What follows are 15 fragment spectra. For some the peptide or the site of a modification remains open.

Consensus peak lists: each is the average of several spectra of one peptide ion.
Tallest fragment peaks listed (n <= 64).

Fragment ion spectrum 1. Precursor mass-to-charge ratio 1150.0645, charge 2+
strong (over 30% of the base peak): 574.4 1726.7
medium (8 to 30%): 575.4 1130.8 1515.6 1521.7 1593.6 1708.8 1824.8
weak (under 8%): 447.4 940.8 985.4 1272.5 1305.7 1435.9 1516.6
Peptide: [iTRAQ8plex]-GLVPLVGSYDESWC[Carbamidomethyl]QGLD, probability 0.90
Fragment matches: [(447.4, "a2"), (574.4, "b3"), (575.4, "b3 M+1"), (940.8, "b7"), (1272.5, "y10"), (1305.7, "b10"), (1515.6, "y13"), (1516.6, "y13 M+1"), (1521.7, "b12"), (1708.8, "y15-NH3"), (1824.8, "y16")]

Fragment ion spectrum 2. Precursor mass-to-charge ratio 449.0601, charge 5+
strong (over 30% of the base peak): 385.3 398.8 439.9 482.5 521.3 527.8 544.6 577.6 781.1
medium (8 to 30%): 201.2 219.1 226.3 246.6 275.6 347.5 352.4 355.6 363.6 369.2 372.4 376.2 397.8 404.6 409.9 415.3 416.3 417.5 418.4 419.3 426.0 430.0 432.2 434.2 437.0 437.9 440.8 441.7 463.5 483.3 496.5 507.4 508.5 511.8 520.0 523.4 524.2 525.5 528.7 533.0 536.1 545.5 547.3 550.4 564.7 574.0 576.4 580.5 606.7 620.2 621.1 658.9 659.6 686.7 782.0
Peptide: [iTRAQ8plex]-K[iTRAQ8plex]GPYVYEDMVK[iTRAQ8plex], probability 0.99
Fragment matches: [(398.8, "y4++"), (463.5, "y5++"), (527.8, "b4++"), (544.6, "y6++"), (550.4, "y2"), (577.6, "b5++"), (658.9, "b6++"), (781.1, "b8++")]

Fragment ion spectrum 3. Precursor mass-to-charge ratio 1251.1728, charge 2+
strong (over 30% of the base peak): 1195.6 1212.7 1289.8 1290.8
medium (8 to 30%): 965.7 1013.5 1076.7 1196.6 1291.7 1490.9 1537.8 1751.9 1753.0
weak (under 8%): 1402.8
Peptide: [iTRAQ8plex]-DQSDYVSIPVEGPYK[iTRAQ8plex]PV, probability 0.90
Fragment matches: [(1076.7, "y7-NH3"), (1195.6, "b8-NH3"), (1196.6, "b8-NH3 M+1"), (1212.7, "b8"), (1289.8, "y9"), (1290.8, "y9 M+1"), (1402.8, "y10"), (1537.8, "b11"), (1751.9, "y13"), (1753.0, "y13 M+1")]

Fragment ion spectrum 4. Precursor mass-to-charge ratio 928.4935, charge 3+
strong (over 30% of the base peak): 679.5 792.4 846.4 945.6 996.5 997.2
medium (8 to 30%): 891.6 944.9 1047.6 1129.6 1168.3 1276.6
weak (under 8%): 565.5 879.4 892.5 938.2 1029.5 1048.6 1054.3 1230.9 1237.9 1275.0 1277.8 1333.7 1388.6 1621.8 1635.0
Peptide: [iTRAQ8plex]-LEEVAVTTGEEDEDAVLDLK[iTRAQ8plex], probability 0.90
Fragment matches: [(679.5, "y3"), (792.4, "y4"), (846.4, "b5"), (891.6, "y5"), (892.5, "y5 M+1"), (938.2, "b15-H2O++"), (945.6, "b6"), (996.5, "b16++"), (1129.6, "b8-H2O"), (1333.7, "b10")]

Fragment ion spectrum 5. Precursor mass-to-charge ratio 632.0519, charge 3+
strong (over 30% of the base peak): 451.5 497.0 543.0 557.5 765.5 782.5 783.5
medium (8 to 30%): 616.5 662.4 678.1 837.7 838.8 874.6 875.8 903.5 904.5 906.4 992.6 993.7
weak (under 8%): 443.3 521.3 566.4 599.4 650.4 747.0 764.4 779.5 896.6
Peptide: [iTRAQ8plex]-VFVDHPIFLAK[iTRAQ8plex], probability 0.95
Fragment matches: [(451.5, "y1 or b5++"), (497.0, "y6++"), (650.4, "b3"), (678.1, "b9-H2O++"), (764.4, "y4-H2O"), (765.5, "b4"), (782.5, "y4"), (783.5, "y4 M+1"), (992.6, "y6"), (993.7, "y6 M+1")]

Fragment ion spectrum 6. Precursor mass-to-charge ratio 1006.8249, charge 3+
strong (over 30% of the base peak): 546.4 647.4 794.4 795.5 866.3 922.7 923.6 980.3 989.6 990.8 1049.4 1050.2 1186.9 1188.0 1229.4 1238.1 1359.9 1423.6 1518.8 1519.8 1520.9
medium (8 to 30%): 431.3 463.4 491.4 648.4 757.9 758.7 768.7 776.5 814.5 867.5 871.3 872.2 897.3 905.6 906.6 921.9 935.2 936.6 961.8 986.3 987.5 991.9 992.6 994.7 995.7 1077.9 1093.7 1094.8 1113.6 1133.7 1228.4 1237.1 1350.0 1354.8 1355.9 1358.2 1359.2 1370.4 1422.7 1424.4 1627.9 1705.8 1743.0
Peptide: [iTRAQ8plex]-ADDLFNLM[Oxidation]NC[Carbamidomethyl]LLQEVQFTDQQR, probability 0.99
Fragment matches: [(431.3, "y3"), (463.4, "a2"), (491.4, "b2"), (546.4, "y4"), (647.4, "y5"), (648.4, "y5 M+1"), (794.4, "y6"), (795.5, "y6 M+1"), (814.5, "b11++"), (866.3, "b5"), (867.5, "b5 M+1"), (871.3, "b12++"), (922.7, "y7"), (923.6, "y7 M+1"), (935.2, "b13++"), (990.8, "b14-H2O++"), (1049.4, "b15++"), (1093.7, "b7"), (1094.8, "b7 M+1"), (1186.9, "b17++"), (1228.4, "b18-H2O++"), (1237.1, "b18++"), (1350.0, "b20-H2O++"), (1354.8, "b9"), (1355.9, "b9 M+1"), (1422.7, "b21++"), (1627.9, "b11")]

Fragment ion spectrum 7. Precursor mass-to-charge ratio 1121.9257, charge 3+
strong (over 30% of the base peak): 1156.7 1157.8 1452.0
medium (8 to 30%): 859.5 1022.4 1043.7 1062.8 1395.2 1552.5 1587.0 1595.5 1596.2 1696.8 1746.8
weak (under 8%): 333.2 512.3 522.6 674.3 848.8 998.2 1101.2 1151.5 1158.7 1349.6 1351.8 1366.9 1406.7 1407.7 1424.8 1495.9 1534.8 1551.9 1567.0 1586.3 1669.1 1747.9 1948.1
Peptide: [iTRAQ8plex]-SPVEVNLIPIEATPETFAEYGQVIEASR, probability 0.90
Fragment matches: [(333.2, "y3"), (674.3, "y6"), (848.8, "y15++"), (859.5, "y8"), (998.2, "b16++"), (1022.4, "y9"), (1043.7, "b7"), (1062.8, "b17-H2O++"), (1151.5, "y10"), (1156.7, "b8"), (1157.8, "b8 M+1"), (1351.8, "y12-H2O"), (1366.9, "b10"), (1395.2, "b23++"), (1452.0, "b24++"), (1495.9, "b11"), (1551.9, "b26++"), (1567.0, "b12"), (1586.3, "b27-H2O++"), (1595.5, "b27++"), (1696.8, "y15")]

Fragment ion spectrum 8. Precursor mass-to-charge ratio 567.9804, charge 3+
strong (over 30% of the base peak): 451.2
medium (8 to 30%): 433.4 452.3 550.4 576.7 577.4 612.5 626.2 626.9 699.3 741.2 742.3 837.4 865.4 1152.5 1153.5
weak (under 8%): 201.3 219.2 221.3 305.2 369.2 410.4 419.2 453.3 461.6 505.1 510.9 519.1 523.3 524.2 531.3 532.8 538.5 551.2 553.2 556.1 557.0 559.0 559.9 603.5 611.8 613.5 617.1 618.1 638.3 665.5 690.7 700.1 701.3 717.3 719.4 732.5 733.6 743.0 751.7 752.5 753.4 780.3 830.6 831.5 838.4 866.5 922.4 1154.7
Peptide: [iTRAQ8plex]-FADNLGDDVK[iTRAQ8plex], probability 0.99
Fragment matches: [(419.2, "y5++"), (433.4, "b5++"), (451.2, "y1"), (523.3, "b2"), (532.8, "y7++"), (550.4, "y2"), (576.7, "b8++"), (626.2, "y9++ or b9++"), (638.3, "b3"), (665.5, "y3"), (752.5, "b4"), (753.4, "b4 M+1"), (837.4, "y5"), (838.4, "y5 M+1"), (865.4, "b5"), (866.5, "b5 M+1"), (922.4, "b6"), (1152.5, "b8"), (1153.5, "b8 M+1")]

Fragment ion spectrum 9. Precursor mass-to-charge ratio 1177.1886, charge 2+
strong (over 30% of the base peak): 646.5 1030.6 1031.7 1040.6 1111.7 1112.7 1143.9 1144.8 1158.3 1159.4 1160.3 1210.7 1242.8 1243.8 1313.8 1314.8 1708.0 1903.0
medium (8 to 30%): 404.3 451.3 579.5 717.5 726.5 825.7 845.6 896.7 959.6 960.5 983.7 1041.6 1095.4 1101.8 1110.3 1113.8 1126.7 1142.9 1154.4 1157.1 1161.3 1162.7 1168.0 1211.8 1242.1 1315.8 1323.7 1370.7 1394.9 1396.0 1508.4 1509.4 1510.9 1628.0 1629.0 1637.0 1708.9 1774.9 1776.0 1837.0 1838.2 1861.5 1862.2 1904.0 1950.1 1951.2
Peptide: [iTRAQ8plex]-VIEAGANALVAGSAVFGAK[iTRAQ8plex], probability 0.99
Fragment matches: [(404.3, "b1"), (451.3, "y1"), (579.5, "y3"), (646.5, "b3"), (717.5, "b4"), (726.5, "y4"), (825.7, "y5"), (845.6, "b6"), (896.7, "y6"), (959.6, "b7"), (960.5, "b7 M+1"), (983.7, "y7"), (1030.6, "b8"), (1031.7, "b8 M+1"), (1040.6, "y8"), (1041.6, "y8 M+1"), (1111.7, "y9"), (1112.7, "y9 M+1"), (1126.7, "b9-NH3"), (1143.9, "b9"), (1144.8, "b9 M+1"), (1210.7, "y10"), (1211.8, "y10 M+1"), (1242.8, "b10"), (1243.8, "b10 M+1"), (1313.8, "b11"), (1314.8, "b11 M+1"), (1323.7, "y11"), (1370.7, "b12"), (1394.9, "y12"), (1396.0, "y12 M+1"), (1510.9, "b14-H2O"), (1628.0, "b15"), (1629.0, "b15 M+1"), (1637.0, "y15"), (1708.0, "y16"), (1708.9, "y16 M+1"), (1774.9, "b16"), (1776.0, "b16 M+1"), (1837.0, "y17"), (1838.2, "y17 M+1"), (1903.0, "b18"), (1904.0, "b18 M+1"), (1950.1, "y18")]

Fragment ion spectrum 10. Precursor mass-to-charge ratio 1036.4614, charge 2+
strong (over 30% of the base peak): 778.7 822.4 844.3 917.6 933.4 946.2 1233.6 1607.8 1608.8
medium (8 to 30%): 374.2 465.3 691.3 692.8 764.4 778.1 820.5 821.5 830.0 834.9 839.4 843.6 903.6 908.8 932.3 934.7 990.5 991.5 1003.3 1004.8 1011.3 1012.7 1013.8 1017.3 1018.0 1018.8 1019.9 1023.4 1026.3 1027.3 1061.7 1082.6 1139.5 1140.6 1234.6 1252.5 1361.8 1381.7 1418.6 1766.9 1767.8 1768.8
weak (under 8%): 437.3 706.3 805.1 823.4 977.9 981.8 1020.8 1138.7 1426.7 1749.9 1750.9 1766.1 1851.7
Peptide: [iTRAQ8plex]-C[Carbamidomethyl]PEEIGAGDQGHMFGY, probability 0.99
Fragment matches: [(437.3, "a1"), (465.3, "b1"), (691.3, "b3 or y13++"), (778.7, "b12++"), (820.5, "b4"), (822.4, "y7-NH3"), (823.4, "y7-NH3 M+1"), (839.4, "y7"), (844.3, "b13++"), (917.6, "b14++"), (933.4, "b5"), (946.2, "b15++"), (990.5, "b6"), (991.5, "b6 M+1"), (1011.3, "y9"), (1061.7, "b7"), (1082.6, "y10"), (1139.5, "y11"), (1140.6, "y11 M+1"), (1233.6, "b9"), (1252.5, "y12"), (1361.8, "b10"), (1381.7, "y13"), (1418.6, "b11"), (1607.8, "y15"), (1608.8, "y15 M+1")]

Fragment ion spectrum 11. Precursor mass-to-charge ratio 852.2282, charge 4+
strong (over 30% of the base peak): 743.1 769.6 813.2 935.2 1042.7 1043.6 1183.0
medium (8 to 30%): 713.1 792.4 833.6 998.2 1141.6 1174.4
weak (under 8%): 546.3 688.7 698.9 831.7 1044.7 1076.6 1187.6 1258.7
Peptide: [iTRAQ8plex]-IGAATNPIPVADISPTVAPPIPSEPMNK[iTRAQ8plex], probability 0.60
Fragment matches: [(546.3, "b3"), (713.1, "b12++"), (743.1, "y11++"), (769.6, "b13++"), (792.4, "y12++"), (813.2, "b14++"), (935.2, "y15++"), (1042.7, "b8"), (1043.6, "b8 M+1"), (1141.6, "b21-H2O++"), (1183.0, "y20++")]

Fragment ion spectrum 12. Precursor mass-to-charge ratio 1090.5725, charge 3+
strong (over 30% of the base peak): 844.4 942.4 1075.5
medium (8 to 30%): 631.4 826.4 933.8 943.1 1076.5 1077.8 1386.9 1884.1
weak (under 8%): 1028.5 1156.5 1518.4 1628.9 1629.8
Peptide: [iTRAQ8plex]-YYPTVVDLAQNSDILVVAC[Carbamidomethyl]PLTEQTR, probability 0.60
Fragment matches: [(631.4, "b2"), (826.4, "y7-H2O"), (844.4, "y7"), (933.8, "b14-H2O++"), (942.4, "b14++"), (1075.5, "y9"), (1076.5, "y9 M+1"), (1156.5, "y10-H2O"), (1386.9, "y12"), (1884.1, "b14")]

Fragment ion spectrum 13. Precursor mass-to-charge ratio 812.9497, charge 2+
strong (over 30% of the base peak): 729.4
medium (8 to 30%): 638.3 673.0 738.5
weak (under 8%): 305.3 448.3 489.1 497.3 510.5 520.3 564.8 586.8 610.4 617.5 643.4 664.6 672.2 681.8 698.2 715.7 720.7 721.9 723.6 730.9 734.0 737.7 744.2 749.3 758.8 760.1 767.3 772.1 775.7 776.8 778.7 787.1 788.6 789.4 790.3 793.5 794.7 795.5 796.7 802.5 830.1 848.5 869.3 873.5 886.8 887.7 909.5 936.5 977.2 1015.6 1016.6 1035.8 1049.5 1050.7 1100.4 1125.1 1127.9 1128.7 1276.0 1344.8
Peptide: [iTRAQ8plex]-TNPVVAEIFSLM, probability 0.90
Fragment matches: [(1015.6, "b7"), (1016.6, "b7 M+1"), (1128.7, "b8")]

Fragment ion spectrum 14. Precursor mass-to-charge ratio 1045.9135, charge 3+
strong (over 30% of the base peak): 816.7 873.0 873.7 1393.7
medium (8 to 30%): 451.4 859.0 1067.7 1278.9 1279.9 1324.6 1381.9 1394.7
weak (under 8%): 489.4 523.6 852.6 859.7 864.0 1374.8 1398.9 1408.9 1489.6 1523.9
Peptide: [iTRAQ8plex]-ALSNINSLGLFSNIEVNPRPDEK[iTRAQ8plex], probability 0.60
Fragment matches: [(451.4, "y1"), (489.4, "b2"), (523.6, "y6++"), (1278.9, "b21++"), (1324.6, "y21++")]

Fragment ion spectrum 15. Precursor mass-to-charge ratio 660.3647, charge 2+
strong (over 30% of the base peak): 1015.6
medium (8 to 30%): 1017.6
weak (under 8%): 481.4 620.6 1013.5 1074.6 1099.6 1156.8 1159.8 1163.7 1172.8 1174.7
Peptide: [iTRAQ8plex]-ALEQQEAAR, probability 0.60
Fragment matches: [(1074.6, "b7")]

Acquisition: The origin of the sample is Arabidopsis thaliana. The peptide ions were fragmented by CID. Fragments were measured at unit resolution, so match them within 0.5 m/z.